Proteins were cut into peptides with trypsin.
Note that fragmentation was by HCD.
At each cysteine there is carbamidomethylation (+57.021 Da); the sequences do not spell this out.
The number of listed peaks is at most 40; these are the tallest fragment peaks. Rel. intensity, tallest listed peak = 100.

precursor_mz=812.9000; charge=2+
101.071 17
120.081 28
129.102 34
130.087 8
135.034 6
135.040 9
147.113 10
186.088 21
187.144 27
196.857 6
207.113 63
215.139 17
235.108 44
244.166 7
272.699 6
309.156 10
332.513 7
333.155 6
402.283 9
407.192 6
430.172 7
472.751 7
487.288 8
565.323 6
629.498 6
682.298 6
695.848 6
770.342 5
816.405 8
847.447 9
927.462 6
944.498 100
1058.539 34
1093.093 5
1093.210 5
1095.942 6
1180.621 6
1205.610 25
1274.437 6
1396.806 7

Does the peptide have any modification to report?
No.

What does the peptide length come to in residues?
The peptide is 14 residues long.

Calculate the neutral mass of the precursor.
With 1.00728 as the proton mass, (m/z − 1.00728) × 2 = 1623.785 Da.

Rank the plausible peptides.
SFGQFNPGCVERVK
Confidence: firm
Close rivals: n/a

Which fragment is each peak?
imm(Q) (101.071) | imm(F) (120.081) | y1-H2O (129.102) | y1-NH3 (130.087) | y1 (147.113) | internal GQ (186.088) | a2 (207.113) | b2 (235.108) | internal FGQ (333.155) | y3 (402.283) | y8^2+ (472.751) | y12^2+ (695.848) | y7 (847.447) | y8 (944.498) | y9 (1058.539) | y10 (1205.610)